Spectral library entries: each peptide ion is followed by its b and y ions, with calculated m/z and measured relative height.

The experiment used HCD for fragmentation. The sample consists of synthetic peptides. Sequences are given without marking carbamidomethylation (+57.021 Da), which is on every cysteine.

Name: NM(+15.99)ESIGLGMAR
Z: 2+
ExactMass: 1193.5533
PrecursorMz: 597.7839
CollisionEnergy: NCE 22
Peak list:
175.119 (655) <y1>
246.156 (984) <y2>
262.086 (5737) <b2>
377.197 (492) <y3>
391.128 (2458) <b3>
434.218 (4589) <y4>
478.160 (1639) <b4>
540.762 (1803) <y10^2>
547.302 (1311) <y5>
591.244 (820) <b5>
604.324 (9999) <y6>
648.266 (655) <b6>
717.408 (2788) <y7>
761.350 (984) <b7>
804.440 (4753) <y8>
818.371 (164) <b8>
933.482 (7377) <y9>
949.412 (328) <b9>
1020.449 (328) <b10>

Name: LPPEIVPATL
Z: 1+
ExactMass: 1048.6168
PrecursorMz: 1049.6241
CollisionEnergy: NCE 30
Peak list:
211.144 (2099) <b2>
233.150 (700) <y2>
304.187 (200) <y3>
308.197 (200) <b3>
401.239 (3000) <y4>
437.239 (7997) <b4>
500.308 (1000) <y5>
550.324 (4699) <b5>
649.392 (9999) <b6>
746.445 (100) <b7>
817.482 (400) <b8>
839.487 (200) <y8>
918.529 (500) <b9>
936.540 (1700) <y9>

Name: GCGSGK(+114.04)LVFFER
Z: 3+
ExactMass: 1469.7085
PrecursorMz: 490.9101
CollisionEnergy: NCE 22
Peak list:
175.119 (300) <y1>
218.059 (1600) <b2>
226.119 (100) <y3^2>
275.081 (200) <b3>
299.653 (1400) <y4^2>
304.162 (500) <y2>
331.140 (200) <b6^2>
349.187 (600) <y5^2>
362.113 (200) <b4>
387.682 (1100) <b7^2>
437.216 (1300) <b8^2>
451.230 (3100) <y3>
510.750 (200) <b9^2>
526.798 (200) <y7^2>
555.309 (500) <y8^2>
598.298 (9999) <y4>
598.825 (700) <y9^2>
627.336 (4799) <y10^2>
661.272 (700) <b6>
697.367 (2500) <y5>
774.356 (2300) <b7>
810.451 (700) <y6>
873.425 (900) <b8>

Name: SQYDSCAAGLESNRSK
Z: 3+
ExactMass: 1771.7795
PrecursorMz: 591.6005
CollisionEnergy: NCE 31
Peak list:
147.113 (200) <y1>
216.098 (4899) <b2>
234.145 (200) <y2>
296.164 (100) <y5^2>
379.161 (300) <b3>
390.246 (100) <y3>
417.227 (200) <y7^2>
445.738 (400) <y8^2>
481.257 (400) <y9^2>
494.188 (200) <b4>
504.289 (400) <y4>
516.775 (600) <y10^2>
591.321 (2300) <y5>
596.791 (1200) <y11^2>
640.307 (3798) <y12^2>
697.820 (3501) <y13^2>
720.363 (2099) <y6>
779.352 (9999) <y14^2>
833.448 (800) <y7>
890.469 (3501) <y8>
961.506 (2300) <y9>
1032.543 (1200) <y10>
1192.574 (200) <y11>
1279.606 (200) <y12>

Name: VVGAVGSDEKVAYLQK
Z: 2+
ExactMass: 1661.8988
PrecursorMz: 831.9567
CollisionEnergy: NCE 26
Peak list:
147.113 (1236) <y1>
199.144 (1798) <b2>
256.166 (2472) <b3>
275.171 (1798) <y2>
327.203 (6967) <b4>
388.255 (1686) <y3>
426.271 (2023) <b5>
483.293 (449) <b6>
551.319 (1349) <y4>
570.325 (225) <b7>
590.814 (112) <y10^2>
619.325 (1573) <y11^2>
622.356 (1573) <y5>
638.333 (337) <b13^2>
668.859 (2922) <y12^2>
685.352 (562) <b8>
694.875 (337) <b14^2>
704.378 (1461) <y13^2>
721.424 (787) <y6>
732.888 (9999) <y14^2>
758.904 (449) <b15^2>
782.422 (2922) <y15^2>
849.519 (562) <y7>
942.489 (225) <b10>
978.562 (1011) <y8>
1041.557 (787) <b11>
1093.589 (1011) <y9>
1112.595 (787) <b12>
1180.621 (1124) <y10>
1237.642 (6406) <y11>
1275.658 (899) <b13>
1336.711 (2247) <y12>
1388.742 (899) <b14>
1407.748 (225) <y13>
1464.769 (1573) <y14>
1516.801 (449) <b15>

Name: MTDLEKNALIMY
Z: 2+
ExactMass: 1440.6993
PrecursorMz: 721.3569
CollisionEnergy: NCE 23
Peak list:
182.081 (1999) <y1>
233.095 (500) <b2>
313.122 (8700) <y2>
348.122 (500) <b3>
452.216 (400) <b8^2>
461.206 (300) <b4>
508.758 (2099) <b9^2>
565.300 (3501) <b10^2>
590.249 (800) <b5>
630.820 (1200) <b11^2>
718.344 (200) <b6>
832.387 (300) <b7>
852.465 (400) <y7>
903.424 (1100) <b8>
981.507 (500) <y8>
1016.508 (6298) <b9>
1094.591 (200) <y9>
1129.592 (9999) <b10>
1209.618 (600) <y10>
1260.633 (900) <b11>